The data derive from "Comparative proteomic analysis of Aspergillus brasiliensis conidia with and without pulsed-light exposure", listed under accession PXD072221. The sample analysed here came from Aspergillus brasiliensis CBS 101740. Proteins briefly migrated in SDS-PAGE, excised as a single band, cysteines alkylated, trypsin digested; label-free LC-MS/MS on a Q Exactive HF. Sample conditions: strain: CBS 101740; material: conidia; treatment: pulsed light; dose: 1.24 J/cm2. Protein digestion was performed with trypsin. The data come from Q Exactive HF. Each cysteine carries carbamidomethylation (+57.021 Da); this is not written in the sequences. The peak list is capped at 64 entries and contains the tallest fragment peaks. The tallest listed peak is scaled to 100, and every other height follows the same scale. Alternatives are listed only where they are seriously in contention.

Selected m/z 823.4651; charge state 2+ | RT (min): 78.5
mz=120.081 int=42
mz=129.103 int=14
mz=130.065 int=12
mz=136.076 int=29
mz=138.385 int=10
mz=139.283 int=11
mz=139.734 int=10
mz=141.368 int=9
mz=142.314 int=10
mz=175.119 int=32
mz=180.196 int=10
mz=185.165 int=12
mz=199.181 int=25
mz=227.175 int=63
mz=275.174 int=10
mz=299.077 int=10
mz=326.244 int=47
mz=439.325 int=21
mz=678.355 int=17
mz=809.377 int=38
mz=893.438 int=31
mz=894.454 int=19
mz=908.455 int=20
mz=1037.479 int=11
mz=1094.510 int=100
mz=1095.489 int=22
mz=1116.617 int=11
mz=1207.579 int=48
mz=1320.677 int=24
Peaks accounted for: 175.119 -> y1 +R, 809.377 -> y7, 908.455 -> y8 +V, 1037.479 -> y9 +E, 1094.510 -> y10 +G, 1320.677 -> y12 +LL, 227.175 -> b2 +IL, 326.244 -> b3 +V, 439.325 -> b4 +L, 199.181 -> a2, 136.076 -> immonium Y
Match: ILVLLGEVGGVEEYR
Est. probability: 99%
Monoisotopic mass: 1644.9087 Da
Intensity explained: 57%
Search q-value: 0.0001
Protein match: ATP citrate synthase (ASPBRDRAFT_113236, A0A1L9V0Q9)
Protein positions: 257-271
Protein's organism: Aspergillus brasiliensis
Neutral mass: 1644.916 Da